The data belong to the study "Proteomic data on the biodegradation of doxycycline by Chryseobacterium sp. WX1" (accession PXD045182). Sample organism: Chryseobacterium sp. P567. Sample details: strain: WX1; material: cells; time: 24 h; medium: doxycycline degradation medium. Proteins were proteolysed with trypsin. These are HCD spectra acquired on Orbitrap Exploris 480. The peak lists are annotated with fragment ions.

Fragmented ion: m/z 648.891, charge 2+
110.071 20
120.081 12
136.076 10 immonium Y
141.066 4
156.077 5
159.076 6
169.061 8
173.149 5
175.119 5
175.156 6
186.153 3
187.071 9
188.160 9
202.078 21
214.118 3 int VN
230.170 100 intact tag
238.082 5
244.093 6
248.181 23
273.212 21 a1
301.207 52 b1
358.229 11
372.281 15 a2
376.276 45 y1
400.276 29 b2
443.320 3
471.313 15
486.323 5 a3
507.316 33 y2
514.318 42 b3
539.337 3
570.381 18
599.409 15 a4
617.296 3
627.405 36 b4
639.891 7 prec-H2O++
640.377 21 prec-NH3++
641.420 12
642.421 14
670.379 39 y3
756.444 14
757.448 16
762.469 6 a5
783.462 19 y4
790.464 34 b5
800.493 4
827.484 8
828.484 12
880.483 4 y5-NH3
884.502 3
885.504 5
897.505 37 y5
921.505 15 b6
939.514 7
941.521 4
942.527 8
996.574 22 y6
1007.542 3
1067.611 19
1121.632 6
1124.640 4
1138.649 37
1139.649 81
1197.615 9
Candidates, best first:
1) (tmt)-AVNLYMK(tmt) | 99%
Modified residues: a TMT 6/10/11-plex tag on the N-terminus and a TMT 6/10/11-plex tag on K7
Bond coverage: 6 of 6
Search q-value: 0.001
Measured neutral mass: 1295.767 Da
Stretches of unproven order: none